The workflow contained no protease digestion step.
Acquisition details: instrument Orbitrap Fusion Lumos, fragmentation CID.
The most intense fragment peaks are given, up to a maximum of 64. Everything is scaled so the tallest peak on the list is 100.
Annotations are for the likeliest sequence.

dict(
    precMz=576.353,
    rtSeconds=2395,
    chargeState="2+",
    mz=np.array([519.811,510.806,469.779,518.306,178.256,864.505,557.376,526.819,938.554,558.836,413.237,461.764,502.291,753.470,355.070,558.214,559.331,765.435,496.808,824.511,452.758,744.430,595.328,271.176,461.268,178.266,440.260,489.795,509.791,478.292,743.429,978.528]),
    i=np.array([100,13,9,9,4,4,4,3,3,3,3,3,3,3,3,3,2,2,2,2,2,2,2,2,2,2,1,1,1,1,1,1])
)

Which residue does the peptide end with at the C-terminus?
L/I, that is, leucine or isoleucine.

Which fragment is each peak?
510.806 -> b10++, 469.779 -> y9-NH3++, 518.306 -> y10-NH3++, 864.505 -> b9, 557.376 -> y5, 526.819 -> y10++, 938.554 -> y9-NH3, 502.291 -> b10-NH3++, 753.470 -> y7-NH3, 765.435 -> b8, 824.511 -> y8-NH3, 595.328 -> b6, 271.176 -> y2-NH3, 478.292 -> y9++

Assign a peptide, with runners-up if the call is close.
VPNAGRGLVRL
Match confidence: 99%

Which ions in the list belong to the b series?
b6, b8, b9 and b10.

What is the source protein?
DNA repair nuclease/redox regulator APEX1 (APEX1, P27695), residues 172 to 182.